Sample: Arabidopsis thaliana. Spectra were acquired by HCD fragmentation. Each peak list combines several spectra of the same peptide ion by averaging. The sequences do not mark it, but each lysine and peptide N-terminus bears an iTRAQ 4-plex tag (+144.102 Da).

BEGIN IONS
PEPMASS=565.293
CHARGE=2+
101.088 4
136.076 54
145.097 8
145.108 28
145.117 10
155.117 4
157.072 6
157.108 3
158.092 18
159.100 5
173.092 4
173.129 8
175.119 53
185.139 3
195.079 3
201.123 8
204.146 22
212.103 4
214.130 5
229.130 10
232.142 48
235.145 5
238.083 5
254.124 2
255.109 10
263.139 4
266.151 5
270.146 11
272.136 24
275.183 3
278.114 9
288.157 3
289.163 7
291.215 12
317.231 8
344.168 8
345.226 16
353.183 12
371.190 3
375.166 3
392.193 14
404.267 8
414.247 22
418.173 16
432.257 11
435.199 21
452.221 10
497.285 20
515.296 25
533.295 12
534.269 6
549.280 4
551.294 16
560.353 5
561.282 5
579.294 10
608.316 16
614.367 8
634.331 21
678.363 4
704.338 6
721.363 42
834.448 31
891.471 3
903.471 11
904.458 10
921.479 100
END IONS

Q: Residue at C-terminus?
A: Arginine [R].

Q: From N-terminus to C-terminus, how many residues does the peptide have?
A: Number of residues: 8.

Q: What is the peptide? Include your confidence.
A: SLSM(ox)VYNR - secure, 99%

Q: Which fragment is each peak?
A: 136.08 -> immonium Y, 175.12 -> y1+, 232.14 -> b1+, 721.36 -> y6-CH4SO+, 834.45 -> y7-CH4SO+, 145.11 -> intact tag, 515.30 -> b4-CH4SO+, 272.14 -> y2-NH3+, 204.15 -> a1+, 414.25 -> b3-H2O+, 435.20 -> y3-NH3+, 634.33 -> y5-CH4SO+, 158.09 -> y1-NH3+, 551.29 -> y4+, 345.23 -> b2+, 533.30 -> prec-CH4SO++, 432.26 -> b3+, 452.22 -> y3+, 579.29 -> b4+, 317.23 -> a2+, 614.37 -> b5-CH4SO+, 404.27 -> a3+, 289.16 -> y2+, 534.27 -> y4-NH3+, 561.28 -> b4-H2O+, 678.36 -> b5+, 891.47 -> b7-CH4SO+, 157.11 -> y1-H2O+

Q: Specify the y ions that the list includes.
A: y1, y2, y3 and y4.

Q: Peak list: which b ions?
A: b1, b2, b3, b4 and b5.

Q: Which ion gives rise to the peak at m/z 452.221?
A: m/z 452.221 is y3+: the last 3 residues (YNR), charge 1+.